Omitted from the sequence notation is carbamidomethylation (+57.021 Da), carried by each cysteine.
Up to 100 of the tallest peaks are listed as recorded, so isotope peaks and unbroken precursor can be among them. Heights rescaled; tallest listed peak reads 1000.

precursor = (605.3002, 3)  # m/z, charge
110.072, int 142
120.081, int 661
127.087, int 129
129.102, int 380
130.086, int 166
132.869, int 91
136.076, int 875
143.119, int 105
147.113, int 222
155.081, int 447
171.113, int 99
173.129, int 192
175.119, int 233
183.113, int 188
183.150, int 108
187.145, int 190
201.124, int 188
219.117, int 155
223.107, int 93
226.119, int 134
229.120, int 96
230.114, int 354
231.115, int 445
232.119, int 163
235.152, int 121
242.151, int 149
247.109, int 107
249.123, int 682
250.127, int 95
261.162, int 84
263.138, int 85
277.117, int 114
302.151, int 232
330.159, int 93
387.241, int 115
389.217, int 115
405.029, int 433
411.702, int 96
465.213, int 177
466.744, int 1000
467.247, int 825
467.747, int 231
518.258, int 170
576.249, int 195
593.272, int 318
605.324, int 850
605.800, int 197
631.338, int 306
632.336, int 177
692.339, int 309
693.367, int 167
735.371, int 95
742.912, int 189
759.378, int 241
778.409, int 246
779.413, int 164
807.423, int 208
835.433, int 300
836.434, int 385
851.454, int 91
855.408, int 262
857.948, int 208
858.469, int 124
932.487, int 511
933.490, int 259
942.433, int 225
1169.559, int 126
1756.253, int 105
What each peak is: y1-H2O (129.102), y1-NH3 (130.086), imm(Y) (136.076), y1 (147.113), b2-CH4SO (183.113), a2 (219.117), b2 (247.109), y4 (465.213), y5-NH3 (576.249), y5 (593.272), y6 (692.339), b8 (759.378), y7 (855.408), y8 (942.433), y11 (1169.559)
Peptide: M(+15.99)VSTPIGGLSYVQGCTK, probability 99%
Modifications: oxidation on M1
Formula: C77H128N20O26S2
Theoretical neutral mass: 1812.8750 Da
Precursor error: +2.1 ppm
Intensity explained: 23%
Bonds covered: 9 of 16
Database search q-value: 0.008
Protein match: Medium-chain acyl-CoA ligase ACSF2, mitochondrial (ACSF2, Q96CM8)
Position in protein: 50-66
Taxon: Homo sapiens
Precursor neutral mass: 1812.879 Da
Order not fixed by the main ion series: M1-V2, S3-I6, G14-T16

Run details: Source organism: Homo sapiens. Conditions of this sample: material: laser-microdissected kidney biopsy tissue (FFPE); clinical group: idiopathic nephrotic syndrome. The proteins underwent trypsin digestion. Instrument = Orbitrap Exploris 480; fragmentation = HCD.